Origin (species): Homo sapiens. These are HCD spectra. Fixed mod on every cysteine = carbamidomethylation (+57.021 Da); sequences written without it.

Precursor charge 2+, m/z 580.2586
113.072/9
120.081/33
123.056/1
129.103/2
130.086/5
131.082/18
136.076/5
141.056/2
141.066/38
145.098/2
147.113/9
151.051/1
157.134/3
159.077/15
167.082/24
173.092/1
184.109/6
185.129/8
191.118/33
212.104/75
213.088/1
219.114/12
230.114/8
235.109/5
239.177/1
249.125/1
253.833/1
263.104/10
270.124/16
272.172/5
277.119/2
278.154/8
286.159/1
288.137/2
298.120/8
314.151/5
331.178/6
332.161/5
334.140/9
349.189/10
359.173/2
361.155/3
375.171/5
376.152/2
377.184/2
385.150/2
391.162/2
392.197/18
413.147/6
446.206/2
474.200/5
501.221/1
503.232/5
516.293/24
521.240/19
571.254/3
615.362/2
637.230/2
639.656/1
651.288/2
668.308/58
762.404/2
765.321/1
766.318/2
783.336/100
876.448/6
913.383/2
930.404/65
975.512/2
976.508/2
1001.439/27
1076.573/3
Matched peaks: 783.336 y(6)+ | 212.104 b(3)-H2O+ | 930.404 y(7)+ | 668.308 y(5)+ | 141.066 b(2)-H2O+ | 120.081 Imm-F | 191.118 int AF-CO | 1001.439 y(8)+ | 521.240 y(4)+ | 392.197 y(3)+ | 131.082 a(2)+ | 159.077 b(2)+ | 219.114 int AF | 263.104 int FD | 349.189 a(4)+ | 334.140 int AFD | 147.113 y(1)+ | 278.154 y(2)+ | 230.114 b(3)+ | 235.109 int FD-CO | 474.200 b(5)-H2O+ | 503.232 y(4)-H2O+ | 375.171 y(3)-NH3+ | 130.086 y(1)-NH3+ | 571.254 p-H2O++ | 377.184 b(4)+ | 129.103 y(1)-H2O+ | 391.162 int FEN | 359.173 b(4)-H2O+ | 145.098 int TA-CO | 913.383 y(7)-NH3+ | 651.288 y(5)-NH3+ | 277.119 int FE | 765.321 y(6)-H2O+ | 173.092 int TA | 249.125 int FE-CO | 501.221 y(8)++
Best hit: GTAFDFENMK - 0.99
Mods: none
Error: +0.9 ppm
Protein: Rab GDP dissociation inhibitor alpha (GDI1, P31150)
Protein positions: 426-435
Neutral mass: 1158.503 Da
Order not shown by the fragments: G1-T2